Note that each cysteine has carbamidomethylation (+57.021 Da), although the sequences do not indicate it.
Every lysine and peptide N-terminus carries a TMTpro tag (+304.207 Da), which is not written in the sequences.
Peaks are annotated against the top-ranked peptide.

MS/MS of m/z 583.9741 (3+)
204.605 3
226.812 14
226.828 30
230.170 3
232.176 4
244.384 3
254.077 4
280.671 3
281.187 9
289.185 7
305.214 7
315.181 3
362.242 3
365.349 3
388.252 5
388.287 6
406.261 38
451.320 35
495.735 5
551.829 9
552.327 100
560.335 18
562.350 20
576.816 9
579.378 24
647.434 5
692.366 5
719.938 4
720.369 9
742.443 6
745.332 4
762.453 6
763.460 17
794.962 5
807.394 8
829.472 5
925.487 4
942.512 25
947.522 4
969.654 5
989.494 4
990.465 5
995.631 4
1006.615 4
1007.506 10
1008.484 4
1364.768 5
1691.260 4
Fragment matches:
- 305.214: tag ion
- 406.261: b1
- 451.320: y1
- 560.335: b3
- 562.350: y2-NH3
- 579.378: y2
- 720.369: b4
- 742.443: y3
- 807.394: b5
- 829.472: y4
- 990.465: b7-H2O
- 1008.484: b7
Leading candidate: TPGCSNSYQK
Confidence in the match: confident
PTMs: only the fixed ones
Matched intensity: 35%
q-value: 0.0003
From protein: Uncharacterized protein (Bd0149, Q6MRD8)
Protein positions: 312-321
Taxon: Bdellovibrio bacteriovorus
Observed mass: 1748.900 Da
Order taken from the database: P2-G3

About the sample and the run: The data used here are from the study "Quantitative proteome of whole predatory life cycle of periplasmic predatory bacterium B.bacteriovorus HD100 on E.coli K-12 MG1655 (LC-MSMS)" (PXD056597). The material is from Bdellovibrio bacteriovorus HD100. Sample conditions: strain: HD100 and K-12 MG1655; material: cell pellet; genotype: wild type; medium: Ca/HEPES buffer. The protease used was trypsin. Spectra were acquired on Orbitrap Fusion Lumos.